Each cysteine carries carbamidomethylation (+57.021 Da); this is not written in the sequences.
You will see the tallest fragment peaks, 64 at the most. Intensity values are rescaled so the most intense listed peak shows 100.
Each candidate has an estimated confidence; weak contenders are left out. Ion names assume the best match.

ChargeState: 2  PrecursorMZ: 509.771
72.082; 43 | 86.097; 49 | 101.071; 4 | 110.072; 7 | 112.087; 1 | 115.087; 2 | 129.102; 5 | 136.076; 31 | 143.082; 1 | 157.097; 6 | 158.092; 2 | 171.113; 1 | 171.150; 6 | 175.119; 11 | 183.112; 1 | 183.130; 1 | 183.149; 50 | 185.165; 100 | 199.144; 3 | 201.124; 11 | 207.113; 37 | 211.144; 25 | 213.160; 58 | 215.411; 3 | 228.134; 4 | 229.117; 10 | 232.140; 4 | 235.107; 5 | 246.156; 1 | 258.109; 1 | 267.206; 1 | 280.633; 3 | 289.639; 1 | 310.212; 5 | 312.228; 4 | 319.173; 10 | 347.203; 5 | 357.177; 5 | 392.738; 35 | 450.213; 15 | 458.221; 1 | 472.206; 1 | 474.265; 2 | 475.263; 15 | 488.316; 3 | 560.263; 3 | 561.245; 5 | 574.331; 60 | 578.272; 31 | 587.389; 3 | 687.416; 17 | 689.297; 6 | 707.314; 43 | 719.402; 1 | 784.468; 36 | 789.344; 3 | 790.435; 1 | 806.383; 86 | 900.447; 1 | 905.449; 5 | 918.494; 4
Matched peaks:
72.08: imm(V)
86.10: imm(L/I)
101.07: imm(Q)
112.09: imm(R-NH3)
158.09: y1-NH3
171.15: int VV-CO
175.12: y1
185.17: a2
199.14: int VV
201.12: int VE-CO
213.16: b2
229.12: int VE
232.14: y2
258.11: int EQ
280.63: y5-H2O²⁺
289.64: y5²⁺
312.23: b3
319.17: y3
357.18: int VEQ
450.21: y4
560.26: y5-H2O
561.25: y5-NH3
578.27: y5
689.30: y6-H2O
707.31: y6
806.38: y7
905.45: y8
ID: LVVEQMSGR [99%]
Modified residues: none
Formula: C42H75N13O14S
Calculated monoisotopic mass: 1017.5277 Da
Intensity explained: 58%
Bond coverage: 8 of 8
Protein match: Bifunctional protein (Ribonuclease H/phosphoglycerate mutase) (FRAAL2221, Q0RNL6)
Residues: 97-105
Neutral mass: 1017.527 Da
Stretches of unproven order: none
Apparently also in the isolation window: AYPIVQTAR [z=2] - b2 235.11, y2 246.16, y3 347.20, y4 475.26, y5 574.33, y6 687.42, y7 784.47

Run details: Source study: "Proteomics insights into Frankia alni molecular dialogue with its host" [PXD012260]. The biological source of the sample is Frankia alni ACN14a. The sample: strain: ACN14a. The peptides result from digestion with trypsin. Measured on Q Exactive.